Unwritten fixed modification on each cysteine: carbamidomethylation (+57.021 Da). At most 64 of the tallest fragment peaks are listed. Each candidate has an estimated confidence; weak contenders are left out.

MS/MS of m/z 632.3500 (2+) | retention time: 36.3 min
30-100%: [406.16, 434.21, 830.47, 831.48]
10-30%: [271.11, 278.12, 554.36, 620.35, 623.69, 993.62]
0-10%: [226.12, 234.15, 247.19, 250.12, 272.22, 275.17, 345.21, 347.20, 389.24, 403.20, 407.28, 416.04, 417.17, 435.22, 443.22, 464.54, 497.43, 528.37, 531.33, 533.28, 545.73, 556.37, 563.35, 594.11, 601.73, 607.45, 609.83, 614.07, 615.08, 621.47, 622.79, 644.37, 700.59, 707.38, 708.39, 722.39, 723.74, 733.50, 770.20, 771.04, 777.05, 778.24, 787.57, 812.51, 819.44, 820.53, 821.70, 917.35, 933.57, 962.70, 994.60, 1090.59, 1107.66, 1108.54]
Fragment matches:
y2 +SK	234.15
y3 +L	347.20
y5 +VS	533.28
y6 +S	620.35
y7 +L	733.50
y8 +P	830.47
y9 +Y	993.62
y10 +N	1107.66
y10^2	554.36
b3 +GVN	271.11
b5 +YP	531.33
b6 +L	644.37
a4	406.16
y4 or b4	434.21
y6+i	621.47
y8+i	831.48
y9+i	994.60
y10+i	1108.54
Proposed sequence: GVNYPLSVSLSK - 99%
Mods: none; Formula: C57H94N14O18; Share of listed intensity explained: 62%; Measured neutral mass: 1262.685 Da

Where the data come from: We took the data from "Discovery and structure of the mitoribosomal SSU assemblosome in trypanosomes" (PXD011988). Taxonomy: Trypanosoma brucei brucei TREU927. The sample: strain: TREU927; material: affinity-purified mitoribosomal small subunit assembly intermediate. Proteins were cut into peptides with trypsin. What were the spectra measured on? LTQ Orbitrap Elite. Fragment masses are of low resolution, good to about 0.5 m/z.